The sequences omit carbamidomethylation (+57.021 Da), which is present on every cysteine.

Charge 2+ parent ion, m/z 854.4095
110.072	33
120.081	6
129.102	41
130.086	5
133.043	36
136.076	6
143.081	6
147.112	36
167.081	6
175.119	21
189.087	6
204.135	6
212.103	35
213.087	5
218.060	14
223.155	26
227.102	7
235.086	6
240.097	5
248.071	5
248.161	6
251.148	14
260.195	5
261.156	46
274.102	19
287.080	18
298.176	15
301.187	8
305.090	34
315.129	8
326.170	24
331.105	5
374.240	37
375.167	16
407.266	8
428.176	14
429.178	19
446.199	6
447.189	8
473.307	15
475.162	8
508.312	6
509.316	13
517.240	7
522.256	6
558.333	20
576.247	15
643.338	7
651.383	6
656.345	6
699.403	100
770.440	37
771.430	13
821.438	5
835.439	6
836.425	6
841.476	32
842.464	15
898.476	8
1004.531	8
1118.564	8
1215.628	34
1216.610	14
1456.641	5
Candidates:
1) TSCGSPNYAAPEVIGGK | fairly high
Modified residues: only the fixed ones | Explained intensity: 54% | Bonds covered: 11 of 16 | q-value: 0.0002 | From protein: non-specific serine/threonine protein kinase (prk-10, Q7RVR5) | Protein positions: 231-247 | Protein's organism: Neurospora crassa
Identified fragments: 129.102: y1-H2O; 130.086: y1-NH3; 133.043: immonium C(cam); 136.076: immonium Y; 147.112: y1; 189.087: b2; 204.135: y2; 261.156: y3; 287.080: internal-SCG-H2O; 305.090: internal-SCG; 326.170: internal-PEV; 331.105: b3-H2O; 374.240: y4; 375.167: internal-PNY; 473.307: y5; 475.162: b5-H2O; 517.240: internal-PNYAA; 699.403: y7; 770.440: y8; 841.476: y9; 1004.531: y10; 1215.628: y12

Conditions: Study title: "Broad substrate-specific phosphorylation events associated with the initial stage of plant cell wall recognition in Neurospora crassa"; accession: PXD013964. The sample was taken from Neurospora crassa. Sample conditions: strain: FGSC 2489; genotype: wild type; medium: Vogel's salts, pre-grown on 2% sucrose; treatment: glucomannodextrins; dose: 2 mM; time: 2 minute. Digestion was done with trypsin. The instrument used was Q Exactive.